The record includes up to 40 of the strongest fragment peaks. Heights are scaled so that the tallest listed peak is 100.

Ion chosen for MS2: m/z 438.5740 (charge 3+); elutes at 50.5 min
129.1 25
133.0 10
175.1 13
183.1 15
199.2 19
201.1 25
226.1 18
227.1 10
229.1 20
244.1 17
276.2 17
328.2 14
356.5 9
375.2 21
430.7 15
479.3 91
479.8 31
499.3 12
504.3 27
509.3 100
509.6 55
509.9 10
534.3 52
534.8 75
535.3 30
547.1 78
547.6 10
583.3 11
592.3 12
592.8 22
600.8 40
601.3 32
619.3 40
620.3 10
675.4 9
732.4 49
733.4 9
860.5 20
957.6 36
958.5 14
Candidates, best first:
1) LDQPKLDEVTR (confidence 0.99)
Modified residues: none | Formula: C56H96N16O20 | Calculated monoisotopic mass: 1312.6987 Da | Matched intensity: 41% | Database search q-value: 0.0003
Labelled peaks:
y1: 175.1
a2: 201.1
b2: 229.1
y2: 276.2
y3: 375.2
y7 2+: 430.7
y8 2+: 479.3
y4: 504.3
y10-NH3 2+ or y10-H2O 2+: 592.3
y10 2+: 600.8
y5: 619.3
y5 iso1: 620.3
y6: 732.4
y6 iso1: 733.4
y7: 860.5
y8: 957.6
y8 iso1: 958.5

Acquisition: Sample organism: Homo sapiens. The digest was prepared with trypsin. Spectra were acquired by HCD fragmentation; the instrument was Orbitrap Fusion Lumos. Expect fragment mass errors of up to 0.5 m/z.